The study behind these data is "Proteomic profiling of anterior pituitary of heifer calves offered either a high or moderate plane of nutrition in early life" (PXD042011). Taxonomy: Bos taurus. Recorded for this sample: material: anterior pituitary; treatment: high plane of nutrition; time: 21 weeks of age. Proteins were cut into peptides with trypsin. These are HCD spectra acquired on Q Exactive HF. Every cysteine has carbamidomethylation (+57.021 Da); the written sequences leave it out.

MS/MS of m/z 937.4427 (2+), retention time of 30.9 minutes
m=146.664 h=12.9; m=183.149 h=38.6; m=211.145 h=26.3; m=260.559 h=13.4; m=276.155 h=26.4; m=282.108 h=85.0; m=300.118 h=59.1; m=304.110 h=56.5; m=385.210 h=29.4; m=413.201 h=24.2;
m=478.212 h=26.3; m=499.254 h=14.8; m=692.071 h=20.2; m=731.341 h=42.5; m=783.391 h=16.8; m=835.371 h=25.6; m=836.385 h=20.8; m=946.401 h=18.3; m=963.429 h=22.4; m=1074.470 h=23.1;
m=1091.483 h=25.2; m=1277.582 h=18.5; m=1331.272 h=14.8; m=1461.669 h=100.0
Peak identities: y14 at 1461.669; b3-H2O at 282.108; b3 at 300.118; y14 2+ at 731.341; PL-CO internal at 183.149; y2 at 276.155; y4 at 478.212; PL internal at 211.145; y8 at 835.371; y10 at 1091.483; b4 at 413.201; y10-NH3 at 1074.470; y9 at 963.429; y12 at 1277.582; y9-NH3 at 946.401; b8 at 783.391
Peptide: DSPLPSSVQQGSNVSDEK 0.90
Mods: none | Matched intensity: 76% | Bonds covered: 8 of 17 | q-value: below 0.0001 | From protein: TBC1 domain family member 8B (TBC1D8B, F1MSJ6) | Observed mass: 1872.871 Da | Stretches of unproven order: D1-P3, P5-S6, S7-V8, G11-V14, S15-D16, E17-K18